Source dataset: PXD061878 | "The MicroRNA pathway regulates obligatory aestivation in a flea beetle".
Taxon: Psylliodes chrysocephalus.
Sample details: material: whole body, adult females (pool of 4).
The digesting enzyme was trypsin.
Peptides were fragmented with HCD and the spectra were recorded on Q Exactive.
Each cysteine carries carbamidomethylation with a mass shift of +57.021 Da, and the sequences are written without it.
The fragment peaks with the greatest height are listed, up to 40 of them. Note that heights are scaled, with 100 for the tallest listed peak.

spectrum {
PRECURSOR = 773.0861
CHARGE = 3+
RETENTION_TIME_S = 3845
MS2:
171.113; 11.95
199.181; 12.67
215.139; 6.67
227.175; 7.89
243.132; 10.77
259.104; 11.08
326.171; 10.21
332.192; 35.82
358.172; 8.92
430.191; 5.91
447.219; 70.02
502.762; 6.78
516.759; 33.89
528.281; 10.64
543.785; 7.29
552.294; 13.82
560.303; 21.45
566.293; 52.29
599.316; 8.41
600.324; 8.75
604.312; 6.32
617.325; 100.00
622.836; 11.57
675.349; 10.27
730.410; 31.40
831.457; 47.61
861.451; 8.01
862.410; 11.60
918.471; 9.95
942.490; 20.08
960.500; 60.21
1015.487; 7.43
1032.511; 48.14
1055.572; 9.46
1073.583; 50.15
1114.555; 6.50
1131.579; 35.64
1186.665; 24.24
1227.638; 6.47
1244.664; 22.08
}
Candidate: AVNKDFVSGNVLIETIGLN[+0.9840]GQK
How sure: near certain
PTMs: deamidation on N19
Calculated monoisotopic mass: 2316.2325 Da
Precursor error: +1.7 ppm
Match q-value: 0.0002
Protein's organism: Psylliodes chrysocephalus
Observed mass: 2316.236 Da
Stretches of unproven order: A1-V2, N3-D5, V7-S8, G20-K22
Assigned peaks: 617.325: y6 | 447.219: y4 | 960.500: y9 | 566.293: b11^2 | 1073.583: y10 | 1032.511: b10 | 831.457: y8 | 332.192: y3 | 1131.579: b11 | 516.759: b10^2 | 730.410: y7 | 1186.665: y11 | 1244.664: b12 | 560.303: y5 | 942.490: y9-H2O | 199.181: int(LI-CO) | 171.113: b2 | 622.836: b12^2 | 259.104: int(SGN) | 243.132: int(IE) | 528.281: b5 | 675.349: b6 | 918.471: b9 | 1055.572: y10-H2O | 358.172: int(NKD) | 861.451: b8 | 227.175: int(LI) | 1015.487: b10-NH3 | 215.139: int(TI) | 1114.555: b11-NH3 | 1227.638: b12-NH3 | 430.191: y4-NH3